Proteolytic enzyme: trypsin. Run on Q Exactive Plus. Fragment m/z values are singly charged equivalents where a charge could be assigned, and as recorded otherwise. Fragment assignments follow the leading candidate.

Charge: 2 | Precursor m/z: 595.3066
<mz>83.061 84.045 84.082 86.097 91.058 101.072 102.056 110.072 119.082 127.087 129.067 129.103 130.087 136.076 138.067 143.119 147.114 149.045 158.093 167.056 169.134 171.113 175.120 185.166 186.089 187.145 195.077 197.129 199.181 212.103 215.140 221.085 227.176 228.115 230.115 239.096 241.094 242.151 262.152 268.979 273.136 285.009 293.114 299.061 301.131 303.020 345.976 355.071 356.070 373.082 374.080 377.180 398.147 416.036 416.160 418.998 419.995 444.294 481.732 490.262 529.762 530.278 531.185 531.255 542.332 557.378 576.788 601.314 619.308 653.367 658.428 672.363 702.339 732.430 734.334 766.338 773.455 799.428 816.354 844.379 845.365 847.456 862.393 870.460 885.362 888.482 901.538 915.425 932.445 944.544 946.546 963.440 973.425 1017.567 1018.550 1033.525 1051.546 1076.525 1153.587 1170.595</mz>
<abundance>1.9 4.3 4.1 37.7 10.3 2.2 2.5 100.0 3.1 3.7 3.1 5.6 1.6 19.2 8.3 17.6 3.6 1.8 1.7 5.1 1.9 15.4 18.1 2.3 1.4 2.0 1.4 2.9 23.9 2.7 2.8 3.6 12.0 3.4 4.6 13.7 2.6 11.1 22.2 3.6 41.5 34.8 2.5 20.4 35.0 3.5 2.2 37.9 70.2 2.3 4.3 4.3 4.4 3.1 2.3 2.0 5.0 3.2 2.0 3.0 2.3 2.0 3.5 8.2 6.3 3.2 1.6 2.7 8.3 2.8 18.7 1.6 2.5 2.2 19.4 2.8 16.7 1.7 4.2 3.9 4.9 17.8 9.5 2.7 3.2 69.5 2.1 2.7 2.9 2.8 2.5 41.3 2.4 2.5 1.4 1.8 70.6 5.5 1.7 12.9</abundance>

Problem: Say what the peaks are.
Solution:
mz,ion
175.120,y1
262.152,y2
377.180,y3
490.262,y4
619.308,y5
734.334,y6
862.393,y7
963.440,y8
1076.525,y9
227.176,b2
158.093,y1-NH3
844.379,y7-H2O
845.365,y7-NH3
529.762,y9-H2O++
199.181,a2
84.045,E-H2O immonium
86.097,L/I immonium
101.072,Q immonium
102.056,E immonium

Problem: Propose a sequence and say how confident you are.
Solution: ILTQDEIDSR
Estimated confidence: confident
Runners-up: none in contention
Likely also present: HYDDTLAVVR, 2+, precursor 594.80. Ions: b2 301.131, b3 416.160, y4 444.294, b4 531.185, y5 557.378, y6 658.428, y7 773.455, b7 816.354, y8 888.482, b8 915.425, y9 1051.546